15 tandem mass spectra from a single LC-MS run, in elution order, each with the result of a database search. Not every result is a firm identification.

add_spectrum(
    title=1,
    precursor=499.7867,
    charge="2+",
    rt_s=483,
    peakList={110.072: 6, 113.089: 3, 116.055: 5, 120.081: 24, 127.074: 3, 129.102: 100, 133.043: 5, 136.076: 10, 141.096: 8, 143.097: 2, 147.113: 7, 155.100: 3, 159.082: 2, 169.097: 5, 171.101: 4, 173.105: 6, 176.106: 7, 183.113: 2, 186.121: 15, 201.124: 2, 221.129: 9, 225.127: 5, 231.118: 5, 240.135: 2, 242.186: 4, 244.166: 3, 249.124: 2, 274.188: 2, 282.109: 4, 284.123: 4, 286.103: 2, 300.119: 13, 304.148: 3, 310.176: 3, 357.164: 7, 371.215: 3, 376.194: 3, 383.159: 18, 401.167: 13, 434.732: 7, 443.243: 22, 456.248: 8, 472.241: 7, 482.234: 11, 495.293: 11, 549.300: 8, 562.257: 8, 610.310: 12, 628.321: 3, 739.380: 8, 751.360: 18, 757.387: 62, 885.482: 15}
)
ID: IKFDK[+57.0215]YK
Est. probability: 0.75
Alternative assignments: something else (prob. 0.25)
Neutral mass: 997.559 Da
Fragment assignments: y1-H2O (129.10), y5 (757.39), Imm-F (120.08), y6²⁺ (443.24), y6 (885.48), y3 (495.29), Imm-Y (136.08), y5-H2O (739.38), y1 (147.11), y6-NH3²⁺ (434.73), b2 (242.19), y2 (310.18)

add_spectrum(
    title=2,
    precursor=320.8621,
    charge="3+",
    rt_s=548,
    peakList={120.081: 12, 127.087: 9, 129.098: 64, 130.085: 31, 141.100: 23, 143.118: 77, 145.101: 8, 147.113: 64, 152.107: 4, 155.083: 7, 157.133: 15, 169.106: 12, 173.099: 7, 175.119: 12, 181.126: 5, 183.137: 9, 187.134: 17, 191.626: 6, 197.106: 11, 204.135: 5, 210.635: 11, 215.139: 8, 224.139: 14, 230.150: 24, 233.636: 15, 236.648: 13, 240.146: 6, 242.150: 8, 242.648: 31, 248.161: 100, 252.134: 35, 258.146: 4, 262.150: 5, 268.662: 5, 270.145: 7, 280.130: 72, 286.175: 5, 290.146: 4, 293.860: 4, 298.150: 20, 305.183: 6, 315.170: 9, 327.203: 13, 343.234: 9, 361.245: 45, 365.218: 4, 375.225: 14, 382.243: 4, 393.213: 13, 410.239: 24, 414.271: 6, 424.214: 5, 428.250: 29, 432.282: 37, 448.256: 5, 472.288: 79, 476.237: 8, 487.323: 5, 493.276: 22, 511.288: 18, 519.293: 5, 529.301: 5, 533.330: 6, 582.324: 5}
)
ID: EK[+57.0215]LTALTK
Est. probability: 0.45
Alternative assignments: [+57.0215]-EKLTALTK (prob. 0.15); E[+57.0215]KLTALTK (prob. 0.10); something else (prob. 0.30)
Neutral mass: 959.564 Da
Fragment assignments (best match): y2 (248.16), y1 (147.11), y3 (361.25), y4 (432.28), y1-NH3 (130.09), b3 (428.25), b3-H2O (410.24), y2-H2O (230.15), b4-H2O (511.29), b2 (315.17), y3-H2O (343.23), y5 (533.33), y4-H2O (414.27), y3²⁺ (181.13), int. LTA (286.18), b4 (529.30), b5-H2O (582.32)

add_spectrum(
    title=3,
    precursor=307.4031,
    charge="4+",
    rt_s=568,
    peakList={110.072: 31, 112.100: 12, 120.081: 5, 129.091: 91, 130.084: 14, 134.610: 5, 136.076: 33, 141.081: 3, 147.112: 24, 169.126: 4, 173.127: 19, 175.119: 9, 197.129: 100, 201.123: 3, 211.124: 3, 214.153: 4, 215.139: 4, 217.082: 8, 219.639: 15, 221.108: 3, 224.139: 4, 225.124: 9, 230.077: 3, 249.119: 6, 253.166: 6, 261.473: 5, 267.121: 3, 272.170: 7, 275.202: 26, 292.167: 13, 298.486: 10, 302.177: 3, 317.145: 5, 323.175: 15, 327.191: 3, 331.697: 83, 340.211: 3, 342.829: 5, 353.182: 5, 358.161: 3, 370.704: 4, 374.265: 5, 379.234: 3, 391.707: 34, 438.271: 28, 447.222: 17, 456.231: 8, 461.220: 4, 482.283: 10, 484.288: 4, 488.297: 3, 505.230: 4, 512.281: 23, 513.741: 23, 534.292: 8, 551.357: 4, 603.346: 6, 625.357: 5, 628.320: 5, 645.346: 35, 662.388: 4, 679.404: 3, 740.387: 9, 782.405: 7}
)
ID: SLDEHYH[+57.0215]IR
Est. probability: 0.75
Alternative assignments: something else (prob. 0.25)
Neutral mass: 1225.583 Da
Fragment assignments: y4 (645.35), y5²⁺ (391.71), Imm-Y (136.08), Imm-H (110.07), y7²⁺ (513.74), a2 (173.13), y6-H2O²⁺ (447.22), y4²⁺ (323.18), y3 (482.28), y1 (175.12), y6²⁺ (456.23), y5 (782.41), y5³⁺ (261.47), y4-NH3 (628.32), y7³⁺ (342.83), y7-NH3²⁺ (505.23), int. LDE (358.16), b2 (201.12)

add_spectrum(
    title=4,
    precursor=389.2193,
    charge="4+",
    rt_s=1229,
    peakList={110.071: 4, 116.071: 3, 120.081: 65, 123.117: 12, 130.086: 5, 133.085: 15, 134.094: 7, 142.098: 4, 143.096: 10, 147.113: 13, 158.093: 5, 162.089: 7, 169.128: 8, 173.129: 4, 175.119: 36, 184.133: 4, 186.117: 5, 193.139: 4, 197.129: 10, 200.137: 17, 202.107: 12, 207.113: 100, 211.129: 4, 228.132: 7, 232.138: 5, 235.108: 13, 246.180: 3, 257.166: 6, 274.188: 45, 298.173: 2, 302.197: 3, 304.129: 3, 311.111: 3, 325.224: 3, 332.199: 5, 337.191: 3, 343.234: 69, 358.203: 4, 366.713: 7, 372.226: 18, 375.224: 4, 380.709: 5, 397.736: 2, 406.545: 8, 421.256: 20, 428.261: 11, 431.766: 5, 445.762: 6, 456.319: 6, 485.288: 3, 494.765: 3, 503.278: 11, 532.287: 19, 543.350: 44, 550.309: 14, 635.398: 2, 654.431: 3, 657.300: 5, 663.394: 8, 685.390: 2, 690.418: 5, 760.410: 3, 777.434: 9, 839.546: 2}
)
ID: [+57.0215]-NLKHINIDQFVR
Est. probability: 0.25
Alternative assignments: NLKH[+57.0215]INIDQFVR (prob. 0.25); NLK[+57.0215]HINIDQFVR (prob. 0.25); something else (prob. 0.25)
Neutral mass: 1552.848 Da
Fragment assignments (best match): Imm-F (120.08), y2 (274.19), y1 (175.12), y3 (421.26), y4-NH3 (532.29), b4 (550.31), b8²⁺ (503.28), b6 (777.43), b5 (663.39), b7²⁺ (445.76), y1-NH3 (158.09), b6-NH3²⁺ (380.71), b5²⁺ (332.20), Imm-H (110.07), y3²⁺ (211.13), b6-NH3 (760.41), b8-NH3²⁺ (494.77), a5 (635.40)

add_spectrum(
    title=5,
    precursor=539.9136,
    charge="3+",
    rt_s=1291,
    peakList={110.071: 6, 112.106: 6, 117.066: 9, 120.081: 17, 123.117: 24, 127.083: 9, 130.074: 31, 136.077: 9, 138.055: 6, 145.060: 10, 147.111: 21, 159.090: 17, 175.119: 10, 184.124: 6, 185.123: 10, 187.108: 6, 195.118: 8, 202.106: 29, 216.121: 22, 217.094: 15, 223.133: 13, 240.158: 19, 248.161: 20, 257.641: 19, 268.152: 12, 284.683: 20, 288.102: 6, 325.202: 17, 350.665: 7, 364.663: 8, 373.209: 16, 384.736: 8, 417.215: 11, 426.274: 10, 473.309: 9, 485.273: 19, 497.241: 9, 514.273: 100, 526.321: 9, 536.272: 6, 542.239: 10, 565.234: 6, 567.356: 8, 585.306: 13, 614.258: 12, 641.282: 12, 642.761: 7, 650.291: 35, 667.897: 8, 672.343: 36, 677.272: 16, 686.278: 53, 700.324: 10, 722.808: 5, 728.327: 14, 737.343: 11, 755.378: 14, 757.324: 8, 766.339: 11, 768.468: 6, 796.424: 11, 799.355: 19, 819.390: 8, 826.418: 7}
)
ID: [+26.0157]-QLGC[+57.0215]GWAM[+15.9949]SAPGNAR
Est. probability: 0.85
Alternative assignments: something else (prob. 0.15)
Precursor error: +0.1 ppm
Neutral mass: 1616.719 Da
Fragment assignments: y5 (514.27), y7 (672.34), b7 (799.36), y5²⁺ (257.64), Imm-W (159.09), y8-CH4SO (755.38), y6 (585.31), y1 (175.12), b5 (542.24), y9-CH4SO (826.42)

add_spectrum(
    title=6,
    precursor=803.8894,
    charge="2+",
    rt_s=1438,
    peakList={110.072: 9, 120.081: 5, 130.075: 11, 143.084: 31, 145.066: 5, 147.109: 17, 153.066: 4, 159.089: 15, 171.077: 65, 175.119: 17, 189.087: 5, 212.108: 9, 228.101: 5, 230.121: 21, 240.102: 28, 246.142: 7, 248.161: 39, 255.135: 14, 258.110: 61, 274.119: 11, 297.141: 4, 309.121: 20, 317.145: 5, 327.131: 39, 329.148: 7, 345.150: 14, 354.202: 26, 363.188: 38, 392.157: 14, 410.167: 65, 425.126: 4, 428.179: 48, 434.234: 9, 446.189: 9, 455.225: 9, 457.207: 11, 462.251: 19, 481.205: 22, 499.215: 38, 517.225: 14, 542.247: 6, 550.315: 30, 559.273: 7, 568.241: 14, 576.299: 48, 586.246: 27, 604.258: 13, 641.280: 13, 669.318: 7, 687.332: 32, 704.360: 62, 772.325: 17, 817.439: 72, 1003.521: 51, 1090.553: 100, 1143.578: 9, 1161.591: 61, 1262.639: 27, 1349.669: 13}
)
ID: [+26.0157]-SGSSTASWIQNVDTK
Est. probability: 0.90
Precursor error: +0.5 ppm
Neutral mass: 1605.764 Da
Fragment assignments: y9 (1090.55), y7 (817.44), b2 (171.08), y6 (704.36), y10 (1161.59), b3 (258.11), y8 (1003.52), y5 (576.30), b5-H2O (428.18), y2 (248.16), b4-H2O (327.13), b6-H2O (499.22), y3 (363.19), y6-NH3 (687.33), a2 (143.08), y11 (1262.64), b7-H2O (586.25), b8-H2O (772.33), b6 (517.23), y12 (1349.67), b7 (604.26), int. SW (274.12), int. QNVD (457.21), b5 (446.19), y10-H2O (1143.58), y5-NH3 (559.27), int. NVD (329.15), int. ST (189.09), b2-H2O (153.07)

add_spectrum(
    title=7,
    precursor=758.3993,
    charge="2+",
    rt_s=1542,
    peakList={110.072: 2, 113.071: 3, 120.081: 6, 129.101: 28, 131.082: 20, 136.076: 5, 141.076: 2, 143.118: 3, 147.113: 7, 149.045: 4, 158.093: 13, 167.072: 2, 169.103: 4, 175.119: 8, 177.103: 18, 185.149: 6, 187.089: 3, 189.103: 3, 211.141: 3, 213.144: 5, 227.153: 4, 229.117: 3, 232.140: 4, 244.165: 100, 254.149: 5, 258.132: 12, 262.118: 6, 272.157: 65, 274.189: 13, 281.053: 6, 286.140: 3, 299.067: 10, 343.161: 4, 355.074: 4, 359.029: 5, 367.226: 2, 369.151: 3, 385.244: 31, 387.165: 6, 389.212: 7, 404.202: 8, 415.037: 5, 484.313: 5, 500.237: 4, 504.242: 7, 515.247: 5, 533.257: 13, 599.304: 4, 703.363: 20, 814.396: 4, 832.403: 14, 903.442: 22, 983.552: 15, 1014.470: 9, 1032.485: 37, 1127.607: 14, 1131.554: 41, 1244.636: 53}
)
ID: [+57.0215]-TLLVEAEGIEQEK
Est. probability: 0.45
Alternative assignments: something else (prob. 0.55)
Neutral mass: 1514.784 Da
Fragment assignments: a2 (244.17), b2 (272.16), y11 (1244.64), y10 (1131.55), y9 (1032.49), b3 (385.24), y1-H2O (129.10), y8 (903.44), a1 (131.08), y6 (703.36), y7 (832.40), y4 (533.26), y9-H2O (1014.47), y1 (147.11), y4-H2O (515.25), b2-H2O (254.15), b4 (484.31), y7-H2O (814.40), int. IEQE (500.24), int. VE (229.12)

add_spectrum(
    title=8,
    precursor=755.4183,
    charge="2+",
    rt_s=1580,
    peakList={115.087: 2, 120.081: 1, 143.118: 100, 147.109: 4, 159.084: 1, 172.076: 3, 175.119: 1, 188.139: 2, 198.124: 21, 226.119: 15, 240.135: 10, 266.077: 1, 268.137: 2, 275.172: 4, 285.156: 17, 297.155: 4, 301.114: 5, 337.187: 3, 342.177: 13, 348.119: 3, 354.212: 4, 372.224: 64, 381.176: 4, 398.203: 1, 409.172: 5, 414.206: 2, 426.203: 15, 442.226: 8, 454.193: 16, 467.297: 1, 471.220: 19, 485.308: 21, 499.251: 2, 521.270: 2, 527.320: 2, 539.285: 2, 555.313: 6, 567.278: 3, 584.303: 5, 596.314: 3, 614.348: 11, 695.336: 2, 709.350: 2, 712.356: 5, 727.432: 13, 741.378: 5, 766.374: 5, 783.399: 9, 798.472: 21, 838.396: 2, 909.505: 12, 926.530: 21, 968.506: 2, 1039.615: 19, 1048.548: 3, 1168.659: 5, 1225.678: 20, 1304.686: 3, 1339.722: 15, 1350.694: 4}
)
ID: [+57.0215]-LNGEIQALELPQK
Est. probability: 0.80
Alternative assignments: something else (prob. 0.20)
Neutral mass: 1508.822 Da
Fragment assignments: a1 (143.12), y3 (372.22), y8 (926.53), y7 (798.47), int. PQ-CO (198.12), y4 (485.31), y11 (1225.68), b4 (471.22), y9 (1039.62), b2 (285.16), b4-NH3 (454.19), y12 (1339.72), int. PQ (226.12), b3 (342.18), y6 (727.43), y8-NH3 (909.51), y5 (614.35), b7 (783.40), int. EIQA (442.23), b6 (712.36), b5 (584.30), y10 (1168.66), b7-NH3 (766.37), int. NGE (301.11), y3-H2O (354.21), y2 (275.17), b5-NH3 (567.28), b6-NH3 (695.34), y4-H2O (467.30)

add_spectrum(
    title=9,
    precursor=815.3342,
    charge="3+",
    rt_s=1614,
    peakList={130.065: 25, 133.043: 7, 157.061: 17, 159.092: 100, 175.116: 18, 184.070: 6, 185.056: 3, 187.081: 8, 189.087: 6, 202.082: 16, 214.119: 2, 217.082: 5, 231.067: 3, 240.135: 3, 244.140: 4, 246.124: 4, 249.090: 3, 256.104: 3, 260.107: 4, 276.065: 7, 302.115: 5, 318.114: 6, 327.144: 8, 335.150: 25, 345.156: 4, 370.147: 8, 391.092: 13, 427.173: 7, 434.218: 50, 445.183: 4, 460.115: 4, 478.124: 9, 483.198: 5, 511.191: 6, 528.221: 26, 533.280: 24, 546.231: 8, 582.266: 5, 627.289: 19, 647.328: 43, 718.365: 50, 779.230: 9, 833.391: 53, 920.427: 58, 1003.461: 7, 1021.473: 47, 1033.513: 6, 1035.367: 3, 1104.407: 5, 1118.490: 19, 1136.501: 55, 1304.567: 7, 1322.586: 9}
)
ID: [+57.0215]-GSWGTVC[+57.0215]DDSWDTSDANVVC[+57.0215]R
Est. probability: 0.65
Alternative assignments: something else (prob. 0.35)
Neutral mass: 2442.981 Da
Fragment assignments: Imm-W (159.09), y8 (920.43), y10 (1136.50), y7 (833.39), y3 (434.22), y6 (718.37), y9 (1021.47), y5 (647.33), b5-H2O (528.22), y2 (335.15), b6-H2O (627.29), y10-H2O (1118.49), b2 (202.08), int. C[+57.0215]DD (391.09), y11 (1322.59), int. C[+57.0215]DDS (478.12), int. WGT-H2O (327.14), b5 (546.23), b3-H2O (370.15), y11-H2O (1304.57), Imm-C(cam) (133.04), b4-H2O (427.17), y9-H2O (1003.46), int. C[+57.0215]D (276.07), b2-H2O (184.07), int. TS (189.09), b10-H2O (1104.41), int. DT (217.08), int. WD (302.12), b4 (445.18), int. WGT (345.16), int. VC[+57.0215] (260.11), int. NV (214.12)

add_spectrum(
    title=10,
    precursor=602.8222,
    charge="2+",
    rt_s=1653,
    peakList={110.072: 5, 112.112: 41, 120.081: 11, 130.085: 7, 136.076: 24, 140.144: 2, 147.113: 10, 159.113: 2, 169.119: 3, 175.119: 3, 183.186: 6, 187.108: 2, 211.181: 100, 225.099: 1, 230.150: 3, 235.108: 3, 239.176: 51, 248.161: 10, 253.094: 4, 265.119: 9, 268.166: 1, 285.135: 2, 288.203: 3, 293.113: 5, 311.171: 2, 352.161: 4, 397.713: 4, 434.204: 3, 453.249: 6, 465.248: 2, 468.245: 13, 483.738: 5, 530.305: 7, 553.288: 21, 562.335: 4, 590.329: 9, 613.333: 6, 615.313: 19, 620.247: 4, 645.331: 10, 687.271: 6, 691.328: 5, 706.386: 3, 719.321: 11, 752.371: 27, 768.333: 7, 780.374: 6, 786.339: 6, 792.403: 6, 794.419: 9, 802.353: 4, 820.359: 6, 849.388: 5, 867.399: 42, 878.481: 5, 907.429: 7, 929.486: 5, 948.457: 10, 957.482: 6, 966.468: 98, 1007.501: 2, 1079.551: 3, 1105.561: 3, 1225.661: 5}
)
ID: unknown
Neutral mass: 1203.630 Da

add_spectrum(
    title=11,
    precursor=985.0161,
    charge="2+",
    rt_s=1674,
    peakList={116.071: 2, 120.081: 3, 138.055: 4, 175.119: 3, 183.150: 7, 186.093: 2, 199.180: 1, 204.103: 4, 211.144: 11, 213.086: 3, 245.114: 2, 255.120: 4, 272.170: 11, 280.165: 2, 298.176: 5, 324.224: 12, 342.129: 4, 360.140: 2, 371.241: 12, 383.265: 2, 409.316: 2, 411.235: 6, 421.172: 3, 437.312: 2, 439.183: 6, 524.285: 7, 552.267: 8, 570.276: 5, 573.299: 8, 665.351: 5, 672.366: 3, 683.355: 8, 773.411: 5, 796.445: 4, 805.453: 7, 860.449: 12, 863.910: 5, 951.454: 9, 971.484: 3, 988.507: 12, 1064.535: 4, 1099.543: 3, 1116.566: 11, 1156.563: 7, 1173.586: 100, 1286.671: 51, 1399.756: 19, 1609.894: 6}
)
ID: E[+14.0157]ESPLLIGQQSTVSDVPR
Est. probability: 0.45
Alternative assignments: EE[+14.0157]SPLLIGQQSTVSDVPR (prob. 0.45)
Neutral mass: 1968.018 Da
Fragment assignments (best match): y11 (1173.59), y12 (1286.67), y13 (1399.76), y9 (988.51), y3 (371.24), y8 (860.45), y2 (272.17), int. PL (211.14), y10 (1116.57), y5 (573.30), b6 (683.36), b5-H2O (552.27), int. PL-CO (183.15), y15²⁺ (805.45), y11-NH3 (1156.56), y15 (1609.89), b4-H2O (439.18), b6-H2O (665.35), int. SPL (298.18), b5 (570.28), y7 (773.41), b3-H2O (342.13), b7 (796.45), y1 (175.12), y9-NH3 (971.48), y6 (672.37), y10-NH3 (1099.54), int. PLLI (437.31), a1 (116.07), a2 (245.11), int. SPL-H2O (280.17), b3 (360.14)

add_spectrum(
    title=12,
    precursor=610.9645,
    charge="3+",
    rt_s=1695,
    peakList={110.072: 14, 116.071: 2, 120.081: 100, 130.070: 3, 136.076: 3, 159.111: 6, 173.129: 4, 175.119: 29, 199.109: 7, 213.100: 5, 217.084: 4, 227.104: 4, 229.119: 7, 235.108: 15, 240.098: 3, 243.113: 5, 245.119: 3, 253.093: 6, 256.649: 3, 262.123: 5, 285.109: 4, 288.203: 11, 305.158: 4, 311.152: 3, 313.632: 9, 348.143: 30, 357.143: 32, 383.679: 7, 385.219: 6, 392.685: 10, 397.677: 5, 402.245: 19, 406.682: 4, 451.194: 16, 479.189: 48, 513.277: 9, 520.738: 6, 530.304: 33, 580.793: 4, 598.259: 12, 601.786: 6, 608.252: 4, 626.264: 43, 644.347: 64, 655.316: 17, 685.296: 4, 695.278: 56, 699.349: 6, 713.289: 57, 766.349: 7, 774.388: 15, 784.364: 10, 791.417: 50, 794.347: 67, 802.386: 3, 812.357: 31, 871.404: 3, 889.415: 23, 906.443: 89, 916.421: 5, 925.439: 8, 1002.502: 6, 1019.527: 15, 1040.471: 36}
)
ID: [+26.0157]-AEDHFSVIDFNQNIR
Est. probability: 0.90
Precursor error: +1.1 ppm
Neutral mass: 1829.872 Da
Fragment assignments: Imm-F (120.08), y7 (906.44), b7-H2O (794.35), y5 (644.35), b6 (713.29), b6-H2O (695.28), y6 (791.42), b4 (479.19), b9 (1040.47), y4 (530.30), b7 (812.36), b6-H2O²⁺ (348.14), y1 (175.12), y7-NH3 (889.42), y3 (402.25), a4 (451.19), y6-NH3 (774.39), y8 (1019.53), int. FS (235.11), Imm-H (110.07), y2 (288.20), a7 (784.36), b5²⁺ (313.63), y4-NH3 (513.28), b8 (925.44), a2 (199.11), int. ID (229.12), b9²⁺ (520.74), y8-NH3 (1002.50), y3-NH3 (385.22), int. DH (253.09), b7-H2O²⁺ (397.68), b2 (227.10), b7²⁺ (406.68), b5-H2O (608.25), a6 (685.30), b4²⁺ (240.10)

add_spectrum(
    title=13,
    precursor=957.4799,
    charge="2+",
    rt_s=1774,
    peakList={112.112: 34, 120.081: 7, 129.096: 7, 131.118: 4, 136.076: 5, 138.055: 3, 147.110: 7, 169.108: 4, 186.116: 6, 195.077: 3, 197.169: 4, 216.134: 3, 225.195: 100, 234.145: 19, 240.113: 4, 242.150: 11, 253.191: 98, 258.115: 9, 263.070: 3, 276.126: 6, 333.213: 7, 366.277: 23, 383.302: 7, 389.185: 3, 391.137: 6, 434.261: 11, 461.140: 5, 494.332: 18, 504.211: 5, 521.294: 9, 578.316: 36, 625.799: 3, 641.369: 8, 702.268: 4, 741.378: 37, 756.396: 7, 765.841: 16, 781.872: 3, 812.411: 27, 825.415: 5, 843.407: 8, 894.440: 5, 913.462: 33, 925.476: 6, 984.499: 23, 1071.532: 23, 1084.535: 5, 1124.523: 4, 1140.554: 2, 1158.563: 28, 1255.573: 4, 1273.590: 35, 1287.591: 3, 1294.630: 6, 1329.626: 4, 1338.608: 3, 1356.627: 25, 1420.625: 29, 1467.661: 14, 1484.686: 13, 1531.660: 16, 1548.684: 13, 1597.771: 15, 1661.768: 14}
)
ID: [+26.0157]-LLLQM[+15.9949]DSSATAYGSTVSK
Est. probability: 0.70
Alternative assignments: something else (prob. 0.30)
Neutral mass: 1912.945 Da
Fragment assignments: a2 (225.20), b2 (253.19), y7 (741.38), y6 (578.32), y13 (1273.59), a1 (112.11), y9 (913.46), y14 (1420.63), y12 (1158.56), y8 (812.41), y14-CH4SO (1356.63), y10 (984.50), y11 (1071.53), b3 (366.28), y2 (234.15), b4 (494.33), y15-H2O²⁺ (765.84), y15-NH3 (1531.66), y16-CH4SO (1597.77), y16 (1661.77), y15 (1548.68), y15-CH4SO (1484.69), int. LQ (242.15), y4 (434.26), y5 (521.29), b5 (641.37), b6 (756.40), y3 (333.21), prec-CH4SO²⁺ (925.48), b10-H2O (1084.54), int. LQM[+15.9949]D (504.21), Imm-Y (136.08), b7-H2O (825.42), y13-H2O (1255.57), int. LQM[+15.9949] (389.19), y2-H2O (216.13), int. M[+15.9949]D (263.07), y12-H2O (1140.55)

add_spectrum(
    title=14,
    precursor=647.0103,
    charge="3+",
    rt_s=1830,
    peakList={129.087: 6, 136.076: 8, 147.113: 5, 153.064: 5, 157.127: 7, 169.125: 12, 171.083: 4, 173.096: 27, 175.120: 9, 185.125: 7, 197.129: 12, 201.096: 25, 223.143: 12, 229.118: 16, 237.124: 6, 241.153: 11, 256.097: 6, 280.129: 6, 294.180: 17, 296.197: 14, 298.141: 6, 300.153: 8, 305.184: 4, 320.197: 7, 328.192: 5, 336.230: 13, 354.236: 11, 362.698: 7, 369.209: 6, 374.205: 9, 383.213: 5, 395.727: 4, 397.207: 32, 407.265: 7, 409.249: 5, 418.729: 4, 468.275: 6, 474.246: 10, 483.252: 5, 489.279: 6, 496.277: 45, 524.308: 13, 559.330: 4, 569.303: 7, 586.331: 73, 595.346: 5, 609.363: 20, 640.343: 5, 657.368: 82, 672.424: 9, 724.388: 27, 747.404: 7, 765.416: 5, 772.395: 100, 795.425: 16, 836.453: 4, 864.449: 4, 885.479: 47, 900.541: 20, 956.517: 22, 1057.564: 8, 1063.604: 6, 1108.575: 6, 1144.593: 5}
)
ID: [+26.0157]-SSPVVIDASTAIDAPSNLR
Est. probability: 0.85
Alternative assignments: something else (prob. 0.15)
Precursor error: +1.7 ppm
Neutral mass: 1938.009 Da
Fragment assignments: y7 (772.40), y6 (657.37), y5 (586.33), y8 (885.48), b5 (496.28), b4 (397.21), b7 (724.39), y9 (956.52), b6 (609.36), b8 (795.43), int. ID (229.12), int. PVV (296.20), int. PVVID (524.31), int. PV (197.13), y1 (175.12), y10 (1057.56), y5-NH3 (569.30), b3 (298.14), b3-H2O (280.13), y4 (489.28), int. PVVIDA (595.35), y6-NH3 (640.34), y11 (1144.59), b9-H2O (864.45)

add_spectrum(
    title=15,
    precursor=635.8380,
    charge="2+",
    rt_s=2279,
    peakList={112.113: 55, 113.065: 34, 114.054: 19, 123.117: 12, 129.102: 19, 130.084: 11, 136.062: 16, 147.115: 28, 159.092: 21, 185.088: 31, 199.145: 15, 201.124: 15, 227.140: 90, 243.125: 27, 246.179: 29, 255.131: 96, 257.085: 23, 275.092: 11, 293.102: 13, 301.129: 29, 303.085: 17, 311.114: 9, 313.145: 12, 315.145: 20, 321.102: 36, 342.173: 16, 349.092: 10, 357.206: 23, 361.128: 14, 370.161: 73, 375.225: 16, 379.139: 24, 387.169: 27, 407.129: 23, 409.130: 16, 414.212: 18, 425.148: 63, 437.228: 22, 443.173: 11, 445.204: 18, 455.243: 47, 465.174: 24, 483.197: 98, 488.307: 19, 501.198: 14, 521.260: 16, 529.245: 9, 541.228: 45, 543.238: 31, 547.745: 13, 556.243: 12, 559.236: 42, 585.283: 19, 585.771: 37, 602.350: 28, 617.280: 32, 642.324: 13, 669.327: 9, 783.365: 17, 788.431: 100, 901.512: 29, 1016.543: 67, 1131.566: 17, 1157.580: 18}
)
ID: [+26.0157]-IDDIWNLEVK
Est. probability: 0.80
Alternative assignments: something else (prob. 0.20)
Neutral mass: 1269.661 Da
Fragment assignments: y6 (788.43), b2 (255.13), a2 (227.14), b3 (370.16), y8 (1016.54), a1 (112.11), y7 (901.51), y2 (246.18), y5 (602.35), y1 (147.12), Imm-W (159.09), y1-H2O (129.10), y4 (488.31), int. IWN (414.21), b6 (783.37), y9 (1131.57), y3 (375.23), y1-NH3 (130.08), b5 (669.33)

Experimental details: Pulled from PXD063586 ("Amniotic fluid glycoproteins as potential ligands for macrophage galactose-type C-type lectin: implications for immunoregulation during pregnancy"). The sample originates from Homo sapiens. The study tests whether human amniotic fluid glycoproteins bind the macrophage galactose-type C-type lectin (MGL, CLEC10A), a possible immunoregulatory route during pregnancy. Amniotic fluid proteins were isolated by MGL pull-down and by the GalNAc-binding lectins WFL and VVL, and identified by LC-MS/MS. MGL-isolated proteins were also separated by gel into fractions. Sample conditions: material: amniotic fluid. Digestion enzyme: trypsin. Mass spectrometer: Orbitrap Exploris 480.